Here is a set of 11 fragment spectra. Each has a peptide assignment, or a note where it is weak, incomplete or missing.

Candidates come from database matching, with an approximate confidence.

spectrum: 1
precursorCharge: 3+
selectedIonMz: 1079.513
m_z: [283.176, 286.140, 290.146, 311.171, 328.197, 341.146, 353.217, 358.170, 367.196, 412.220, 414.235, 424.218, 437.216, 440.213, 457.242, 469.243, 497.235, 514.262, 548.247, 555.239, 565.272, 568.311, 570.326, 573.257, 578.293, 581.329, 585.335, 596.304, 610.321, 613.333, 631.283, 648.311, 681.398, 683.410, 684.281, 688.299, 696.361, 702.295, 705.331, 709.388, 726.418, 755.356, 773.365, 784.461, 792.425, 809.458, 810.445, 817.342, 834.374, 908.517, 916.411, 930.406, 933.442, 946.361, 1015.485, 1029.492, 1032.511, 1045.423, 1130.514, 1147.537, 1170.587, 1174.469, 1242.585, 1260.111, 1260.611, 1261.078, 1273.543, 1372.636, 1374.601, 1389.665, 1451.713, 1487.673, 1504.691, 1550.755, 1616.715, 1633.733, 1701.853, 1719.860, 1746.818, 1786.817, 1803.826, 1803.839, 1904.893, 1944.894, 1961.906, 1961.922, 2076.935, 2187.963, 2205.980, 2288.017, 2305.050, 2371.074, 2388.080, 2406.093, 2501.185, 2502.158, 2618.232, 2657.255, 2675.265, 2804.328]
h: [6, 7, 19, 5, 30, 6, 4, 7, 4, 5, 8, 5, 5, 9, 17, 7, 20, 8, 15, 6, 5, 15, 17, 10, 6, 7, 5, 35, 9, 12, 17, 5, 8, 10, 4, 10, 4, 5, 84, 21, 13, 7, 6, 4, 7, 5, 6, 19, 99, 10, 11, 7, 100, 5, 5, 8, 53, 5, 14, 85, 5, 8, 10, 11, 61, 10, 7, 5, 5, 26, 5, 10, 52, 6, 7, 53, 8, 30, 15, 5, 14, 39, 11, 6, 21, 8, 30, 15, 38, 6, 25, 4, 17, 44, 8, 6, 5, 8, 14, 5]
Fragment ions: none
Peptide: unassigned

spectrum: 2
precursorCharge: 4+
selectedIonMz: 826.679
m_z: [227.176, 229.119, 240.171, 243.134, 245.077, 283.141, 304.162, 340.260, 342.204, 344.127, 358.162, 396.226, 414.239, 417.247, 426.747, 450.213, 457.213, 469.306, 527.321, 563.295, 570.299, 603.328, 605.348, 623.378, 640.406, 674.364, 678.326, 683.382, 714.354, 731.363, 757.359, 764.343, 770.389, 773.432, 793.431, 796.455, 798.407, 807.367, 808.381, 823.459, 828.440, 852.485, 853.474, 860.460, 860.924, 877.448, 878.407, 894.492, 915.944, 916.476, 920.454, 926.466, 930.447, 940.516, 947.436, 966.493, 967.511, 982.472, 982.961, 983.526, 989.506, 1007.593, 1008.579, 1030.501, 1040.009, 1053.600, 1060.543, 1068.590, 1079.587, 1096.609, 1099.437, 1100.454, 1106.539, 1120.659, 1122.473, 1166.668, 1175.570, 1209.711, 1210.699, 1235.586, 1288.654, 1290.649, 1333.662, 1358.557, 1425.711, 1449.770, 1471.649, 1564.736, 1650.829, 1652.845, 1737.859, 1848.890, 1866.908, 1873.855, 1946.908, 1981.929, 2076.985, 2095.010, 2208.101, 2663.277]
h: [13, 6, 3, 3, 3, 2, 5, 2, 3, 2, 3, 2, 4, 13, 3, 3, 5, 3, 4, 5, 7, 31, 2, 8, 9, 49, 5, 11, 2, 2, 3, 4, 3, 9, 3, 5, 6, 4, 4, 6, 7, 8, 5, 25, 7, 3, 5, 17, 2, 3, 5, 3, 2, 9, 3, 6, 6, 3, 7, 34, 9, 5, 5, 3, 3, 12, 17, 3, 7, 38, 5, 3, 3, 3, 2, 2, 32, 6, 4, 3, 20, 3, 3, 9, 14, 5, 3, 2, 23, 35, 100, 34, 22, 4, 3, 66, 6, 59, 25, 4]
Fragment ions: b2 (227.176), internal-LD (229.119), internal-LE (243.134), internal-DE (245.077), y2 (304.162), b3 (340.260), internal-LLD (342.204), internal-PDM (344.127), internal-LDE (358.162), internal-LEK(+43.01)-H2O (396.226), internal-LEK(+43.01) (414.239), y3 (417.247), b7²⁺ (426.747), internal-PTNH (450.213), internal-PDML (457.213), b4 (469.306), internal-LLEK(+43.01) (527.321), internal-PTNHL (563.295), internal-PDMLL (570.299), y4 (603.328), b10²⁺ (605.348), b5-NH3 (623.378), b5 (640.406), y5 (674.364), internal-PTNHLD (678.326), internal-PDMLLL (683.382), y13²⁺ (770.389), y6 (773.432), y27⁴⁺ (798.407), b7 (852.485), y7 (860.460), y15-NH3²⁺ (860.924), b23³⁺ (877.448), b8-NH3 (966.493), y17-H2O²⁺ (982.472), y17-NH3²⁺ (982.961), b8 (983.526), y8 (989.506), y9 (1060.543), b9-NH3 (1079.587), b9 (1096.609), y10 (1175.570), y11 (1288.654), y12 (1425.711), y15 (1737.859), y16-H2O (1848.890), y16 (1866.908), y17 (1981.929), y18-H2O (2076.985), y18 (2095.010), y19 (2208.101)
Peptide: LLLEK(+43.01)PDMLLLDEPTNHLDAESVAWLER (90%)
Matched intensity: 75% | Residues whose order the peaks leave open: P6-D7, P14-T15, E27-R28

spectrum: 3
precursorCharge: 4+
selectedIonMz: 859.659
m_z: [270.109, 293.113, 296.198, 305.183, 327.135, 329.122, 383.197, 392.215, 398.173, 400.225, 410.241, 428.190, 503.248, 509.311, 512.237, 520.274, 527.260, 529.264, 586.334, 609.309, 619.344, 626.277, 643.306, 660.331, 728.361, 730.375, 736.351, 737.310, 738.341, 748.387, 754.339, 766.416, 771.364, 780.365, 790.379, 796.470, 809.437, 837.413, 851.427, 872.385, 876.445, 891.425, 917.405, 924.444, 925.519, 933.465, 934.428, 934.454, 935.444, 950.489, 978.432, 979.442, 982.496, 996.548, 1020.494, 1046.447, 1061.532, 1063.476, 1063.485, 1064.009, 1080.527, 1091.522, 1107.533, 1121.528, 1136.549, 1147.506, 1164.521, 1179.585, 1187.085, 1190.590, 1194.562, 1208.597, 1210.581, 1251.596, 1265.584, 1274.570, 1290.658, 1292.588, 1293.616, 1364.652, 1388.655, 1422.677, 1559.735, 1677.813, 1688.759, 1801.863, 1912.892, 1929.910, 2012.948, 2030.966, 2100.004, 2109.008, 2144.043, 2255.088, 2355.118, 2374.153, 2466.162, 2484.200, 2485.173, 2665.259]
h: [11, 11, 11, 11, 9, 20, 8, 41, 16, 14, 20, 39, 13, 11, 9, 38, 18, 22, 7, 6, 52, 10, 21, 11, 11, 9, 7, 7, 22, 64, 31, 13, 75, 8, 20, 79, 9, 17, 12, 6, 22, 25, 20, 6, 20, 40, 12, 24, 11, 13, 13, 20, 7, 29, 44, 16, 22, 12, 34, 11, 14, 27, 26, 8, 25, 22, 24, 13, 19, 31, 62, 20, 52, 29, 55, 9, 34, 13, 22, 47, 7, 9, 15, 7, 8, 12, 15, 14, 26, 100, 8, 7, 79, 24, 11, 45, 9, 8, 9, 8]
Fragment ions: b2-NH3 (270.109), internal-YE (293.113), y3 (305.183), b3-NH3 (383.197), y4 (392.215), b3 (400.225), y5-NH3 (503.248), b4-NH3 (512.237), y5 (520.274), b4 (529.264), y6 (619.344), b5-NH3 (626.277), b5 (643.306), y7-H2O (730.375), y7 (748.387), b6-NH3 (754.339), b6 (771.364), y15²⁺ (780.365), y8 (876.445), b7-NH3 (917.405), y9 (933.465), b7 (934.428), y10 (1020.494), b8-NH3 (1046.447), b8 (1063.476), b17-NH3²⁺ (1063.485), y20-NH3²⁺ (1064.009), y11 (1107.533), b18²⁺ (1121.528), y21²⁺ (1136.549), b9-NH3 (1147.506), b9 (1164.521), y22²⁺ (1187.085), y12 (1194.562), y23²⁺ (1251.596), b10-H2O (1274.570), b10 (1292.588), y13 (1293.616), b11-NH3 (1388.655), y14 (1422.677), y15 (1559.735), y16 (1688.759), y17 (1801.863), y18-NH3 (1912.892), y18 (1929.910), y19-H2O (2012.948), y19 (2030.966), y20 (2144.043), y21-NH3 (2255.088), y22-H2O (2355.118), y23-H2O (2484.200), b21-H2O (2485.173), y24 (2665.259)
Peptide: (+43.01)-KDIENQYETQITQIEHEVSSSGQEVQSSAK (55%); else K(+43.01)DIENQYETQITQIEHEVSSSGQEVQSSAK (35%)
Too few site-determining ions to place the modification firmly.
Taxon: Homo sapiens

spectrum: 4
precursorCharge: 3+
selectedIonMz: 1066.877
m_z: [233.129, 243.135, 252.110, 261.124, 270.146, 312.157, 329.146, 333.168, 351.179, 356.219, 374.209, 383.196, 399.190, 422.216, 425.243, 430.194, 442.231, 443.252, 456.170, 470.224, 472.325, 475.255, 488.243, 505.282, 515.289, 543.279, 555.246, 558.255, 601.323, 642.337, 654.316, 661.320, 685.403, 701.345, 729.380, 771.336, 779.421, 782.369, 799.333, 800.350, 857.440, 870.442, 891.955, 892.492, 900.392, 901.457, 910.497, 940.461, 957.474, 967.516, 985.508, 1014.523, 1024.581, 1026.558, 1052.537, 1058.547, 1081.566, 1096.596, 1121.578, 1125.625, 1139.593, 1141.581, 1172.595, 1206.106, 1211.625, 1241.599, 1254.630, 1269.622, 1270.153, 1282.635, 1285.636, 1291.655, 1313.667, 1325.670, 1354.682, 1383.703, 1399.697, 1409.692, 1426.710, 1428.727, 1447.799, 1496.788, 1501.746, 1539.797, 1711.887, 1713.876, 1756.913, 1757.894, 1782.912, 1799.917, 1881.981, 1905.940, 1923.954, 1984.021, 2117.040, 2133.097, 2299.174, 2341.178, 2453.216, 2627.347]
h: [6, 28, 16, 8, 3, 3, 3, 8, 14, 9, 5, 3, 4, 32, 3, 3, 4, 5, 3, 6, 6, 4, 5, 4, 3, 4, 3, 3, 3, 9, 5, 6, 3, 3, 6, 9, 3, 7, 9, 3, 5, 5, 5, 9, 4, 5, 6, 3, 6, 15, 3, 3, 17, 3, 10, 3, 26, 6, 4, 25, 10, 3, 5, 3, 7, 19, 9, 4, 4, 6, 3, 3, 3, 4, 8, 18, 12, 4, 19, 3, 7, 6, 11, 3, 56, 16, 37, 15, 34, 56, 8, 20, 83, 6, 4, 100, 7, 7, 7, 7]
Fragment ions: b2 (243.135), internal-DVN (329.146), b3 (356.219), internal-LPY (374.209), b4-H2O (425.243), internal-TDVN (430.194), internal-DVNL (442.231), b4 (443.252), internal-PYIT (475.255), y4 (505.282), b6 (601.323), y5 (642.337), internal-PYITAD (661.320), b7 (729.380), b8 (857.440), y16-NH3²⁺ (891.955), y7 (910.497), y8 (967.516), y10 (1139.593), y11 (1254.630), b24-H2O²⁺ (1270.153), y12 (1325.670), y13-NH3 (1409.692), y13 (1426.710), y14 (1539.797), y16 (1799.917), y22-NH3 (2453.216)
Peptide: IELSSAQQTDVNLPYITADATGPK(+43.01)HMNIK (85%)
Matched intensity: 22% | Taxon: Enterobacter cloacae | Residues whose order the peaks leave open: I1-E2, S5-A6, T9-L13, P14-Y15, A20-T21, P23-K24, M26-K29

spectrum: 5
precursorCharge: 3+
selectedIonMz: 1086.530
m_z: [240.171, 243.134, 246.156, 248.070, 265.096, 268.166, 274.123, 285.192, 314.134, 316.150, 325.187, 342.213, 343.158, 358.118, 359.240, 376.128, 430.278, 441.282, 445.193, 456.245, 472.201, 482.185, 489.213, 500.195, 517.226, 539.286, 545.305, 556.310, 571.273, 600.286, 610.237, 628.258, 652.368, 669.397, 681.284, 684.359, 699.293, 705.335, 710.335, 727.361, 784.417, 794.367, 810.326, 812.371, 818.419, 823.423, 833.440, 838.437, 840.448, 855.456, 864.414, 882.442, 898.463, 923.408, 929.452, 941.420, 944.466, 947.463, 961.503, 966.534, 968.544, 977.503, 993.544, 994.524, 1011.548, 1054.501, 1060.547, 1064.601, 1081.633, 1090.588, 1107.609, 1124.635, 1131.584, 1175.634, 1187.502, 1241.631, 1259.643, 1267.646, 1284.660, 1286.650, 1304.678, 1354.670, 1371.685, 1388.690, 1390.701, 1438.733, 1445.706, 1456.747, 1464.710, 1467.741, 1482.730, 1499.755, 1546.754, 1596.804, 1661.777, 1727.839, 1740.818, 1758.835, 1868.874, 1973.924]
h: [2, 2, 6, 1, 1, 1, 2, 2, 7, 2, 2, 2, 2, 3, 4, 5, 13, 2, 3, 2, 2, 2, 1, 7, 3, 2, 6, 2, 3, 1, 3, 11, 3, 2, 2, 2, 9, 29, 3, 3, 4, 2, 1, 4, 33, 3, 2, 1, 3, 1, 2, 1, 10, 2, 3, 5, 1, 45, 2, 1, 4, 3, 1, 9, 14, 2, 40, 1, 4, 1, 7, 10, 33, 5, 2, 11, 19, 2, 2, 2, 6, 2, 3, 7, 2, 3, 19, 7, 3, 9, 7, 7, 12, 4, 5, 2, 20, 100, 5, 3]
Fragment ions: internal-LE (243.134), y2 (246.156), internal-C(+57.02)S (248.070), b2-NH3 (268.166), internal-LC(+57.02) (274.123), b2 (285.192), internal-PDT (314.134), b3-NH3 (325.187), b3 (342.213), internal-C(+57.02)SQ-H2O (358.118), y3 (359.240), internal-C(+57.02)SQ (376.128), y4 (430.278), b4 (441.282), internal-IDNL (456.245), internal-LC(+57.02)SQ (489.213), b5-NH3 (539.286), y5 (545.305), b5 (556.310), internal-PDTGEQ (628.258), b6-NH3 (652.368), b6 (669.397), y6 (705.335), b7 (784.417), y7 (818.419), b8 (898.463), y8-H2O (929.452), y8 (947.463), b9-H2O (993.544), b9-NH3 (994.524), b9 (1011.548), y9 (1060.547), b10-NH3 (1107.609), b10 (1124.635), y10 (1131.584), y11-H2O (1241.631), y11 (1259.643), b11-NH3 (1267.646), b11 (1284.660), b12-NH3 (1354.670), b12 (1371.685), y12 (1388.690), y13 (1445.706), b13-NH3 (1482.730), b13 (1499.755), y14 (1546.754), b14 (1596.804), y15 (1661.777), y16-H2O (1740.818), y16 (1758.835), y17-H2O (1868.874), y18 (1973.924)
Peptide: (+43.01)-KLGVDIDNLLC(+57.02)SQPDTGEQALEIC(+57.02)DALAR (80%); else K(+43.01)LGVDIDNLLC(+57.02)SQPDTGEQALEIC(+57.02)DALAR (5%)
Too few site-determining ions to place the modification firmly.
Taxon: Enterobacter cloacae

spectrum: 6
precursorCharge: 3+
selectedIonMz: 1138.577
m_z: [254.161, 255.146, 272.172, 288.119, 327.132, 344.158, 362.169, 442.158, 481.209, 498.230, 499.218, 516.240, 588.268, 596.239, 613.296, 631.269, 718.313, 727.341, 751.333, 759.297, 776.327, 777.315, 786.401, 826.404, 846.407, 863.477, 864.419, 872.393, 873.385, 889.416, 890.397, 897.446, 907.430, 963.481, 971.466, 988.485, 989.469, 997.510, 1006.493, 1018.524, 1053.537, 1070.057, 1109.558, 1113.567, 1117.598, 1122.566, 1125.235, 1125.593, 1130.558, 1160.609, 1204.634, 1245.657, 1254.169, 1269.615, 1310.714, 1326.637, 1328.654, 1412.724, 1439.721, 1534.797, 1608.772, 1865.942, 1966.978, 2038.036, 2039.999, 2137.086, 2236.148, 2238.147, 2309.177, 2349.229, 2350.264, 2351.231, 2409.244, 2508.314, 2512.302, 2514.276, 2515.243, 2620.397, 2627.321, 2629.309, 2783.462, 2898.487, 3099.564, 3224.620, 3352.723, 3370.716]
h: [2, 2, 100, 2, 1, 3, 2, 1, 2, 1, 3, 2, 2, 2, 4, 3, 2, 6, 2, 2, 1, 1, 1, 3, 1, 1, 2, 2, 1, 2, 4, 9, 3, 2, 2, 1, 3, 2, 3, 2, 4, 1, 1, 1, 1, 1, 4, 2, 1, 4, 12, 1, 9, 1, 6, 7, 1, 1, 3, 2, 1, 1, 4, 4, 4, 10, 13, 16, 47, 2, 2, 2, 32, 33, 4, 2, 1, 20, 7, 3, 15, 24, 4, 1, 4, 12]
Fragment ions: y2-H2O (254.161), y2-NH3 (255.146), y2 (272.172), b3 (288.119), b4-H2O (327.132), internal-DGK(+43.01) (344.158), b5-H2O (498.230), b5-NH3 (499.218), b5 (516.240), y5 (613.296), b6 (631.269), y6 (727.341), b7-H2O (776.327), b7-NH3 (777.315), y7 (826.404), b8-H2O (889.416), b8-NH3 (890.397), y8 (897.446), b8 (907.430), b9-H2O (988.485), b9-NH3 (989.469), b9 (1006.493), y19²⁺ (1018.524), y10 (1053.537), y23²⁺ (1204.634), y24-NH3²⁺ (1245.657), y24²⁺ (1254.169), y12 (1269.615), y25²⁺ (1310.714), y13 (1326.637), y14 (1439.721), b14 (1534.797), y20 (2137.086), y21 (2238.147), y22 (2309.177), y25 (2620.397), y26 (2783.462), b28 (2898.487), y30-NH3 (3224.620)
Peptide: TADGK(+43.01)DYLVVATTRPETLLGDTGVAVNPEDPR (90%)
Matched intensity: 65% | Taxon: Enterobacter cloacae | Residues whose order the peaks leave open: T1-D3, G4-K5, P15-L18, D21-T22, G23-V24, E29-D30, P31-R32

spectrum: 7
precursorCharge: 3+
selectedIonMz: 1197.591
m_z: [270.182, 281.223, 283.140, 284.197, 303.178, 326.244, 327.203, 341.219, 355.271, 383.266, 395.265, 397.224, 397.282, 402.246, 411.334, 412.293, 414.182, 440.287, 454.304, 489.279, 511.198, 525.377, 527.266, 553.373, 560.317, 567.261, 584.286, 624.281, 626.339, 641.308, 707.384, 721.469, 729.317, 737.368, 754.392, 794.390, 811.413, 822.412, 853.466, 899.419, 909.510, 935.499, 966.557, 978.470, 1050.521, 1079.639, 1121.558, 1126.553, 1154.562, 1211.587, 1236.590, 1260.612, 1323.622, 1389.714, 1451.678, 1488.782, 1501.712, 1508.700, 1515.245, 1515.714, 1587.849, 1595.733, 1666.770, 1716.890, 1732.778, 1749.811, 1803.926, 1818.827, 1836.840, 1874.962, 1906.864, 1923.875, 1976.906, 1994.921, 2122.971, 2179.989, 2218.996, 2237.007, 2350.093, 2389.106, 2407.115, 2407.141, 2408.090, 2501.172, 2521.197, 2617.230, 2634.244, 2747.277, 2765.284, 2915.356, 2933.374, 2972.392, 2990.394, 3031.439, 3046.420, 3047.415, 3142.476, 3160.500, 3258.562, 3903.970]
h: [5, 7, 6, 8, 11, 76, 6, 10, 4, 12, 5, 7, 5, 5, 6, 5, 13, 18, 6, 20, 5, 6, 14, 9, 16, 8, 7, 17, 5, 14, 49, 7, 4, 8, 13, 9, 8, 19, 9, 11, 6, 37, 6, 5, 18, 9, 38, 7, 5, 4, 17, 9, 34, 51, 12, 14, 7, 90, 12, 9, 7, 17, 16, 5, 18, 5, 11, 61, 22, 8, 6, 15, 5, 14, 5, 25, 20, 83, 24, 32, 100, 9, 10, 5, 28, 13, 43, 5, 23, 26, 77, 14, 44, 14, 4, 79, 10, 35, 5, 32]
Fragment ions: none
Peptide: unassigned

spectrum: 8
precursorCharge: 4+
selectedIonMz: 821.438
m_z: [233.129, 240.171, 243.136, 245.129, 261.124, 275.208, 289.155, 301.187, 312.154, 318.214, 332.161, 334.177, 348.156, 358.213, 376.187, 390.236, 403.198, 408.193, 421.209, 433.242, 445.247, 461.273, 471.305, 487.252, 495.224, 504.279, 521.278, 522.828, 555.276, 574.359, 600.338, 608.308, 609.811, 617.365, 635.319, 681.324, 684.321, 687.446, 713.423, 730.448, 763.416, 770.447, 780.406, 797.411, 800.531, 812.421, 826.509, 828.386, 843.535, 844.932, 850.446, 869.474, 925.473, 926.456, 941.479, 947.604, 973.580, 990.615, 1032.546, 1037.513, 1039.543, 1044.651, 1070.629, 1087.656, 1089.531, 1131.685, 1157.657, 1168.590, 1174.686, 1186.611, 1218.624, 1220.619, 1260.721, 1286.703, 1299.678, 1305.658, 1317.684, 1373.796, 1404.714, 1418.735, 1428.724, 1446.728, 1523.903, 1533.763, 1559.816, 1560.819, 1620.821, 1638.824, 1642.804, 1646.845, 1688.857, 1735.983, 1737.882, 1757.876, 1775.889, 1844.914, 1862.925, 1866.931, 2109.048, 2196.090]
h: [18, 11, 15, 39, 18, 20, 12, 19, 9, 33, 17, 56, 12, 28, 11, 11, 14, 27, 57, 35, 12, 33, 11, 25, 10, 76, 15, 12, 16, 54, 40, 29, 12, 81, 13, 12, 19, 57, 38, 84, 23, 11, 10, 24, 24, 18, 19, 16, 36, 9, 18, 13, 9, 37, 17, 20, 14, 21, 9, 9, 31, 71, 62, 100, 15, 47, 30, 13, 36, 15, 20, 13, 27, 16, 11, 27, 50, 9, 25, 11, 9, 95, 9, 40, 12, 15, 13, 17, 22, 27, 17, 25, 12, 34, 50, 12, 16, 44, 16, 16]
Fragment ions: internal-PY-CO (233.129), internal-EL (243.136), internal-PF (245.129), internal-PY (261.124), y2-NH3 (301.187), y2 (318.214), internal-SPF (332.161), b3 (334.177), internal-SPY (348.156), internal-PFI (358.213), b4-H2O (403.198), internal-PYF (408.193), b4 (421.209), y3 (433.242), internal-SPFI (445.247), y4-NH3 (487.252), internal-SPYF (495.224), y4 (504.279), internal-PYFI (521.278), internal-PETGAV (555.276), y5-NH3 (600.338), y5 (617.365), internal-PYFIN (635.319), b6 (681.324), y6-NH3 (713.423), y6 (730.448), internal-PYFINK (763.416), y7-NH3 (826.509), y7 (843.535), b8 (941.479), y8-NH3 (973.580), b9-H2O (1037.513), y9-NH3 (1070.629), y9 (1087.656), y10-NH3 (1157.657), y10 (1174.686), b22²⁺ (1220.619), y11-NH3 (1286.703), b28-H2O²⁺ (1559.816), b15-H2O (1620.821), b15 (1638.824), b16 (1737.882), b17 (1866.931), b19 (2109.048), b20 (2196.090)
Peptide: GYLSPYFINKPETGAVELESPFILLADK(+43.01)K (90%)
Matched intensity: 51% | Residues whose order the peaks leave open: G1-L3, P5-Y6, F7-I8, N9-A15, L18-E19, P21-F22, K28-K29

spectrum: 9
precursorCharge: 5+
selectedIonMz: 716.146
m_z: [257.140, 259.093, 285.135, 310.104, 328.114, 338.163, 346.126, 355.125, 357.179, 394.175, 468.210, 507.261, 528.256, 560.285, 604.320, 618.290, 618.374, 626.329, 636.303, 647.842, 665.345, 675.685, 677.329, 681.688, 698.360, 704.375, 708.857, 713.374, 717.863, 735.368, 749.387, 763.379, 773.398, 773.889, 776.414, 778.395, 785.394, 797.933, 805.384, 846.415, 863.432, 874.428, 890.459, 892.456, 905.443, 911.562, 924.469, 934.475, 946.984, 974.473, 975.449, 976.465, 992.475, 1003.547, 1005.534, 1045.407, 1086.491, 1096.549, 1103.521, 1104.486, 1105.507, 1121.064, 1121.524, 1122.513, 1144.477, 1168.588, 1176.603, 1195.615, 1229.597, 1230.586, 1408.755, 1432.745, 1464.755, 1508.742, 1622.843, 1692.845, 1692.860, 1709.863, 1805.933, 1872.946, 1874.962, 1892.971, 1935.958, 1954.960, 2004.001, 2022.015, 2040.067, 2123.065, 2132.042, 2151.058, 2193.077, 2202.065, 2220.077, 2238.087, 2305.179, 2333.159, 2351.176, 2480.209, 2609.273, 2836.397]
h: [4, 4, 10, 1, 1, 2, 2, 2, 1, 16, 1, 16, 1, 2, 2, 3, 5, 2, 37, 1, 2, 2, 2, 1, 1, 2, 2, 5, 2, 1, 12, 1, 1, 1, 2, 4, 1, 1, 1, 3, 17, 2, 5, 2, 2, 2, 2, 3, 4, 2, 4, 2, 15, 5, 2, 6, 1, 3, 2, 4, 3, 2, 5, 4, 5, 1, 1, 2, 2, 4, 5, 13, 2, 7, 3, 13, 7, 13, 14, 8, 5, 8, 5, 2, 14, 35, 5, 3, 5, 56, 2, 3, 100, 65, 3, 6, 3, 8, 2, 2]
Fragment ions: none
Peptide: not identified

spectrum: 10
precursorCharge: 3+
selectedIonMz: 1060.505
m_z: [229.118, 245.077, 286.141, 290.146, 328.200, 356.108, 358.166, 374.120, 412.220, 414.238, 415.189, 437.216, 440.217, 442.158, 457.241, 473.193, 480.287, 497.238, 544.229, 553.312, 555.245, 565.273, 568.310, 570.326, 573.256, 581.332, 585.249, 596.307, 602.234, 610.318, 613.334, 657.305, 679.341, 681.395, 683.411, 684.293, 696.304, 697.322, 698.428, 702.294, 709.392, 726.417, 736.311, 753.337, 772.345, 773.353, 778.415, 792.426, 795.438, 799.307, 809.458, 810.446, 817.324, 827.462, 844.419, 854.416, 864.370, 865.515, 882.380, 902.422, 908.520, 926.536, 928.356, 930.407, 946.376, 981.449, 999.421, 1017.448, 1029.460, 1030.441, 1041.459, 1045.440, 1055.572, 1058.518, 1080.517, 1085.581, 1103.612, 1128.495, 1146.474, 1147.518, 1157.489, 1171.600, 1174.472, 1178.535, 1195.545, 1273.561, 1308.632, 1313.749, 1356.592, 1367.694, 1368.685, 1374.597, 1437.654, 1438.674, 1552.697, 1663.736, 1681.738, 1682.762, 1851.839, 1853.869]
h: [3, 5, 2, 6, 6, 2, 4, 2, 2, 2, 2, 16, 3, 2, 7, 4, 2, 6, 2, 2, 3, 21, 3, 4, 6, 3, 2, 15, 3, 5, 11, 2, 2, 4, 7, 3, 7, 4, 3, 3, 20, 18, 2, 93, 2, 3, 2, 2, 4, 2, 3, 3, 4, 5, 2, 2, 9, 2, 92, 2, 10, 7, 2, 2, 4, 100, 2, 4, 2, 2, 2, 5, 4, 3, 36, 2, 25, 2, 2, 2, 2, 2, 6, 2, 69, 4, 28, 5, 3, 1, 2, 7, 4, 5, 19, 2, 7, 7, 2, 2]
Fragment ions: internal-VE (229.118), internal-ED (245.077), internal-EGV (286.141), y2 (290.146), b3 (328.200), internal-EDE-H2O (356.108), internal-EDE (374.120), b8²⁺ (414.238), y3 (437.216), b4-NH3 (440.217), b4 (457.241), internal-DELD (473.193), b5-NH3 (497.238), y4 (565.273), b6-NH3 (596.307), b6 (613.334), b7-NH3 (709.392), b7 (726.417), y6-NH3 (736.311), y6 (753.337), b8-H2O (809.458), b8-NH3 (810.446), b8 (827.462), y7-H2O (864.370), y7 (882.380), b9-H2O (908.520), b9 (926.536), y8 (981.449), b10 (1055.572), y9 (1080.517), y10 (1195.545), y11 (1308.632), b14-H2O (1367.694), b14-NH3 (1368.685), y12 (1437.654), y13 (1552.697), y14-H2O (1663.736), y14 (1681.738), y16 (1851.839), b18-H2O (1853.869)
Peptide: VGK(+43.01)EGVITVEDGTGLEDELDVVEGMQFDR (85%)
Matched intensity: 76% | Residues whose order the peaks leave open: V1-K3, G5-V6, D11-T13, G14-L15, G24-M25, D28-R29

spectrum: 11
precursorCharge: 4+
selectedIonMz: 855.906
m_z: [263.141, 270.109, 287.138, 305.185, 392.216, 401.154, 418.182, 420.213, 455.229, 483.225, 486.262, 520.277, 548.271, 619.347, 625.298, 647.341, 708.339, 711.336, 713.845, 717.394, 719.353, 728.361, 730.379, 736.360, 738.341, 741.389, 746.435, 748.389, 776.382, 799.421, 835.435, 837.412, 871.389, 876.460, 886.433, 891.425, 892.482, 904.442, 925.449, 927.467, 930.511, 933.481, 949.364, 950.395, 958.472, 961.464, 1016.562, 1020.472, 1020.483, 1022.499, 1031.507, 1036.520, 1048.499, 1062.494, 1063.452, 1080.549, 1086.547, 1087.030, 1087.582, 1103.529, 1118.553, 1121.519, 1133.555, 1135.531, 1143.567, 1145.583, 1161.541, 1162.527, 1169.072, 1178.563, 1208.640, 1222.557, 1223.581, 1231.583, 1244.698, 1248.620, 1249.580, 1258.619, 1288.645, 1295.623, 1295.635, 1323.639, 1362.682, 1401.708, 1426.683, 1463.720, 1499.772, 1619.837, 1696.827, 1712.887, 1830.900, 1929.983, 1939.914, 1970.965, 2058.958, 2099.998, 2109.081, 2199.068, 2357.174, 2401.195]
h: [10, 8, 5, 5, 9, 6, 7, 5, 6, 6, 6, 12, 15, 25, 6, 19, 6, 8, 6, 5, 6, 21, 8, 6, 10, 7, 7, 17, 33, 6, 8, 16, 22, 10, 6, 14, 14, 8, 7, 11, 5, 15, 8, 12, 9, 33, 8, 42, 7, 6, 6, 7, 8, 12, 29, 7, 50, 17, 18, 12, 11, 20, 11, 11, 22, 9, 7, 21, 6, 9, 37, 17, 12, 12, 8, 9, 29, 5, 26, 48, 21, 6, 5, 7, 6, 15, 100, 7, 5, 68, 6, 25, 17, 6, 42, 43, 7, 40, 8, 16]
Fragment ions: y3 (305.185), y4 (420.213), b4 (486.262), y5 (548.271), b10²⁺ (625.298), y6 (647.341), b6-NH3 (711.336), b6 (728.361), y7 (776.382), y8-H2O (886.433), b7 (891.425), y8 (904.442), b24³⁺ (925.449), b25³⁺ (958.472), y9 (961.464), b8 (1020.472), y10 (1048.499), y20²⁺ (1086.547), b9 (1121.519), y11 (1135.531), b19²⁺ (1143.567), b20-NH3²⁺ (1178.563), y12 (1222.557), b10-H2O (1231.583), b10 (1249.580), b11 (1362.682), b12 (1463.720), y18-H2O (1939.914), b16 (1970.965), y19 (2058.958), b17 (2099.998), b18 (2199.068), y22 (2401.195)
Peptide: KDIENQYETQITQIEHEVSSSGQEVQS(+27.99)SAK (50%); else KDIENQYETQITQIEHEVSSS(+27.99)GQEVQSSAK (10%); else KDIENQYETQITQIEHEVSSSGQEVQSS(+27.99)AK (5%)
Too few site-determining ions to place the modification firmly.

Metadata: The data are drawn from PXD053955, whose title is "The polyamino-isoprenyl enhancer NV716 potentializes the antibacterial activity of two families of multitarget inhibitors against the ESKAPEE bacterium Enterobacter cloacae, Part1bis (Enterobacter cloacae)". The sample analysed here came from Enterobacter cloacae. Digestion was done with trypsin. For these measurements the instrument was Q Exactive Plus. Processing: isotope clusters collapsed and converted to charge 1; other peaks left as measured.